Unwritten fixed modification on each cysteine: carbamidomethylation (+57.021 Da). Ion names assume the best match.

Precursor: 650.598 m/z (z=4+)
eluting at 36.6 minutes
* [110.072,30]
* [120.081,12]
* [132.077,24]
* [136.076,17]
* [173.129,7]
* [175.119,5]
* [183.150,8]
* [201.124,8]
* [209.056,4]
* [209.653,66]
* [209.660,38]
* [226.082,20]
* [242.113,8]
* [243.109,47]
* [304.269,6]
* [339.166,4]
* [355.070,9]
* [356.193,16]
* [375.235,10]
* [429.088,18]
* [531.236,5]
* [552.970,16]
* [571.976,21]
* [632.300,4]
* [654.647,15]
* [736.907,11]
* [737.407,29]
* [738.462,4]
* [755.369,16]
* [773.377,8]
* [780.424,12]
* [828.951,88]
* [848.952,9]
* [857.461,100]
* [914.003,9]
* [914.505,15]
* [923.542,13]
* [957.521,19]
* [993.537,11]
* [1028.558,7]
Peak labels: y1 +R = 175.119, y3 +LS = 375.235, y6 +HLI = 738.462, y8 +GQ = 923.542, y13++ = 736.907, y14++ +S = 780.424, y15++ +P = 828.951, y15+++ = 552.970, y16++ +G = 857.461, y16+++ = 571.976, y17++ +L = 914.003, y18++ +S = 957.521, y20++ +AA = 1028.558, b2 +NQ = 243.109, b3 +L = 356.193, b8 = 773.377, y16-NH3++ = 848.952, b2-NH3 = 226.082, b3-NH3 = 339.166, b8-H2O = 755.369, internal LS-CO = 173.129, internal LS = 201.124, internal GPS = 242.113, H immonium = 110.072, y17++ M+1 = 914.505
ID: NQLSTAASLGPSGLQNHGQHLILSR (99%)
Modified residues: none; Share of listed intensity explained: 65%; From protein: Ligand-dependent corepressor (LCOR, Q96JN0); Position in protein: 167-191; Observed mass: 2598.363 Da; Order not fixed by the main ion series: N1-Q2, S4-T5, G13-H17, G18-Q19, H20-I22, L23-S24

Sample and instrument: The sample material stems from Homo sapiens. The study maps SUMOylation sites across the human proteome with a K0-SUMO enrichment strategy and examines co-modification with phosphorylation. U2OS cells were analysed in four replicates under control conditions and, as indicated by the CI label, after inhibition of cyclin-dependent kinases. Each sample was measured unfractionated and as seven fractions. The sample: strain: U2OS; material: cells; extract: SUMO-modified peptides enriched; method: Q Exactive HF, fractionated; fraction: fraction 6. Enzymatic digestion was performed using trypsin. Fragmentation type: HCD.